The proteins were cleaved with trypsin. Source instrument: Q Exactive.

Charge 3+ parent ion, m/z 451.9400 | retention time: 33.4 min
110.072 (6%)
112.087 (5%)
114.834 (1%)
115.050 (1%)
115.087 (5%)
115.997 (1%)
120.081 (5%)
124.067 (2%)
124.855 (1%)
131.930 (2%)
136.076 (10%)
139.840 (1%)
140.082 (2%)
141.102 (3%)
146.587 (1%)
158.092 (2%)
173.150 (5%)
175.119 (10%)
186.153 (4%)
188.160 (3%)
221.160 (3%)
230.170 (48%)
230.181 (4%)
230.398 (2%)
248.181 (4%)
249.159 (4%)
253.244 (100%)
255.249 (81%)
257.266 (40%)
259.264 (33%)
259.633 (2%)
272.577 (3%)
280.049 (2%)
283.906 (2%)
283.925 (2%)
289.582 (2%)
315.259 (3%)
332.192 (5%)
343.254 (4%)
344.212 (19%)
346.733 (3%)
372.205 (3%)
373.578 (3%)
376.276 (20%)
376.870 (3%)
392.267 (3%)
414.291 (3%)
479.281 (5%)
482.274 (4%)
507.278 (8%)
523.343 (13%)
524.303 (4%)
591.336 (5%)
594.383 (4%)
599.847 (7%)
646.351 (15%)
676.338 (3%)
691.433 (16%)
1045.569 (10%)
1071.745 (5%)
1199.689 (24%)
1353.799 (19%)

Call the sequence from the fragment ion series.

From precursor m/z 451.9400 and charge 3+, the neutral mass comes to 1352.798 Da.

y series, reading in from the C-terminus, initial value water plus a proton (19.018):
y1 376.276: +357.258 = K(+229.16)
y2 523.343: +147.067 = F
y3 594.383: +71.040 = A
y4 691.433: +97.050 = P
From the last y ion to the intact peptide (MH+): 662.37 = a gap, left open

b ladder (N-terminus first), start = proton (1.007):
b1 344.212: +343.205 = N with the terminal +229.16
b2 507.278: +163.066 = Y

Between the cleavages of b 507.278 and y 691.433, by the precursor mass: 156.10 = R

(tmt)-NYRPAFK(tmt) matches; calculated mass 1352.797 Da.

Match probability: 99%
Ion assignments: cleaved tag = 230.17 | y1 = 376.28 | p = 1353.80 | b1 = 344.21 | y4 = 691.43 | b3-NH3 = 646.35 | y2 = 523.34 | imm(Y) = 136.08 | b2 = 507.28 | a2 = 479.28 | b3²⁺ = 332.19 | imm(R-NH3) = 112.09 | imm(F) = 120.08 | y3 = 594.38 | b4-NH3²⁺ = 372.21